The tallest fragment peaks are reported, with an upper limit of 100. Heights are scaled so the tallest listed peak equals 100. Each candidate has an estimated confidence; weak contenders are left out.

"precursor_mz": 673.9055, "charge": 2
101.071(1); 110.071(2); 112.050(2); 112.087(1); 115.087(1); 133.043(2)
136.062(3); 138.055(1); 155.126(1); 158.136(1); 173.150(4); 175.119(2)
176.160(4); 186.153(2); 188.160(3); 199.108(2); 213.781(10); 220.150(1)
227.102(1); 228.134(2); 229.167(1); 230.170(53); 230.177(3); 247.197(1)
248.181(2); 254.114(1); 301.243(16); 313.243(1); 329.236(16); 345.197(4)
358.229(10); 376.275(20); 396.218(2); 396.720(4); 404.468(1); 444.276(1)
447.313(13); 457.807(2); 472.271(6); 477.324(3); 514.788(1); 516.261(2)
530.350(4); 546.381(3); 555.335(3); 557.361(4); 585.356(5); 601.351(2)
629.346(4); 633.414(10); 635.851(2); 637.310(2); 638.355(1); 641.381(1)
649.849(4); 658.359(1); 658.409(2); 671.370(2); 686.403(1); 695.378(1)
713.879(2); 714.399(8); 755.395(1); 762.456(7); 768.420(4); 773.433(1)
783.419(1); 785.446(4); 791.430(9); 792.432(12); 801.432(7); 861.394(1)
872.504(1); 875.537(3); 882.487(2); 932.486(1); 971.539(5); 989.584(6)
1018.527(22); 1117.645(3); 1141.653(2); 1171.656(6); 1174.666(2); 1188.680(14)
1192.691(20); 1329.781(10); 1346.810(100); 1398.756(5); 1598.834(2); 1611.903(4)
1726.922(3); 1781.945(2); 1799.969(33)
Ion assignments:
376.28 y1 +K(+229.16)
447.31 y2 +A
546.38 y3 +V
633.41 y4 +S
762.46 y5 +E
875.54 y6 +L
989.58 y7 +N
358.23 b1 +(+229.16)-Q
472.27 b2 +N
585.36 b3 +L
714.40 b4 +E
801.43 b5 +S
971.54 b7 +VA
783.42 b5-H2O
882.49 b6-H2O
444.28 a2
557.36 a3
686.40 a4
773.43 a5
1346.81 parent
101.07 Imm-Q
230.17 whole tag
Candidates: {"(+229.16)-QNLESVAK(+229.16)": 0.99}
Mass error: -0.5 ppm | Matched intensity: 47% | From protein: Sciellin (SCEL, O95171) | Neutral mass: 1345.796 Da | Stretches of unproven order: none

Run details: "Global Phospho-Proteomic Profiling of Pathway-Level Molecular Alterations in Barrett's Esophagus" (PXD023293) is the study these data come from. The material is from Homo sapiens. Experimental condition: material: esophageal biopsy; multiplexed: Barrett's esophagus, paired adjacent normal and non-Barrett's control biopsies. Enzyme used for proteolysis: trypsin. Measurements were performed with Q Exactive HF-X as the instrument. Where isotope peaks gave a fragment's charge, it was converted to its singly charged m/z.